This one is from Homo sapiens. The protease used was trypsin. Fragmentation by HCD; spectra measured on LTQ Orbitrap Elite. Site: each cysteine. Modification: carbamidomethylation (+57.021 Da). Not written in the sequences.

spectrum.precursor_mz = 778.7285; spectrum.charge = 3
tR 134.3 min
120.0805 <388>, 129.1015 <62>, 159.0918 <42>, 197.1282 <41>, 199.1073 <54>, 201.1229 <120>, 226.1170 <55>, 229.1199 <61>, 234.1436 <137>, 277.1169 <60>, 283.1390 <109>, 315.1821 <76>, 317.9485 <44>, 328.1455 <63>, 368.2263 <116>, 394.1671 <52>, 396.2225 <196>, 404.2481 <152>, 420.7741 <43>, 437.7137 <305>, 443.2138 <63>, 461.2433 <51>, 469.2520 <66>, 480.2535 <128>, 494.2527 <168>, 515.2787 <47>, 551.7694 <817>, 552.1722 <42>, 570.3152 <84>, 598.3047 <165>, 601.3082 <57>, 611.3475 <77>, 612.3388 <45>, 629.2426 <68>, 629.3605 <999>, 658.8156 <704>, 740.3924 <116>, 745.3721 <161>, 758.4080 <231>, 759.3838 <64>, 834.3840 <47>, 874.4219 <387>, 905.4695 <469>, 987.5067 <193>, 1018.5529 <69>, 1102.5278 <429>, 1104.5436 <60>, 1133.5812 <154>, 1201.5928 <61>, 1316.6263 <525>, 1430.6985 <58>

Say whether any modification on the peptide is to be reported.
Yes. On the peptide: cyclisation to pyroglutamate on the N-terminus.

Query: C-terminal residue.
Lysine, K.

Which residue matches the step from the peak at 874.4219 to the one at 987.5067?
The gap is 113.0848, which matches leucine or isoleucine (L/I), residue mass 113.0841.

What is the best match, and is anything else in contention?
{"(pyro)-QLVHHFEIDVDIFEPQGISK": 0.99}

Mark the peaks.
234.1436	y2
404.2481	y4
629.3605	y6
315.1821	y6++
758.4080	y7
905.4695	y8
1018.5529	y9
1133.5812	y10
461.2433	b4
598.3047	b5
745.3721	b6
874.4219	b7
437.7137	b7++
987.5067	b8
494.2527	b8++
1102.5278	b9
551.7694	b9++
1201.5928	b10
601.3082	b10++
1316.6263	b11
658.8156	b11++
129.1015	y1-H2O
515.2787	y5-NH3
611.3475	y6-H2O
612.3388	y6-NH3
740.3924	y7-H2O
197.1282	a2
570.3152	a5
201.1229	internal-IS
226.1170	internal-PQ
277.1169	internal-FE
283.1390	internal-PQG
396.2225	internal-PQGI
443.2138	internal-IDVD
120.0805	immonium F